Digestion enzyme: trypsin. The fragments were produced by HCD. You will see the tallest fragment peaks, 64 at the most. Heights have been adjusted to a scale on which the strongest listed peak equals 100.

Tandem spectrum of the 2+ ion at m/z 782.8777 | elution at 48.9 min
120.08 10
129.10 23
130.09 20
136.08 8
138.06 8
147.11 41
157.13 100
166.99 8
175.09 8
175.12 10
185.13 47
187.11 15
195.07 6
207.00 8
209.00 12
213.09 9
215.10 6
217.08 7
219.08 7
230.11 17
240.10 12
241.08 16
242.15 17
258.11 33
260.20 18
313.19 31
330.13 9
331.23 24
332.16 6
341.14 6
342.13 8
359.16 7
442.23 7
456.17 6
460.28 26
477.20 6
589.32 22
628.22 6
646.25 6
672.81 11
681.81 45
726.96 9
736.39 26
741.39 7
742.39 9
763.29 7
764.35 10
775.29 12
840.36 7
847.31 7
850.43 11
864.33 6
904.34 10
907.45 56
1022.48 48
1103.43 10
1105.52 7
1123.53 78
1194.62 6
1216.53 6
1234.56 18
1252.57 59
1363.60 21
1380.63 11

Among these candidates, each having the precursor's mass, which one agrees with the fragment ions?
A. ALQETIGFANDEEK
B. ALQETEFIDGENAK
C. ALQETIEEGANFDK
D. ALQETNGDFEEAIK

It is D, ALQETNGDFEEAIK. Matched ions (b and y): 8 for A, 8 for B, 8 for C and 13 for D.

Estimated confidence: 99%
Fragment assignments: 147.11 -> y1 | 260.20 -> y2 | 331.23 -> y3 | 460.28 -> y4 | 589.32 -> y5 | 736.39 -> y6 | 1022.48 -> y9 | 1123.53 -> y10 | 1252.57 -> y11 | 1380.63 -> y12 | 185.13 -> b2 | 313.19 -> b3 | 442.23 -> b4 | 129.10 -> y1-H2O | 130.09 -> y1-NH3 | 1105.52 -> y10-H2O | 1234.56 -> y11-H2O | 1363.60 -> y12-NH3 | 681.81 -> y12-H2O²⁺ | 157.13 -> a2 | 230.11 -> internal QE-CO | 240.10 -> internal QE-H2O | 242.15 -> internal LQ | 258.11 -> internal QE | 330.13 -> internal EEA | 341.14 -> internal QET-H2O | 359.16 -> internal QET | 477.20 -> internal FEEA | 120.08 -> immonium F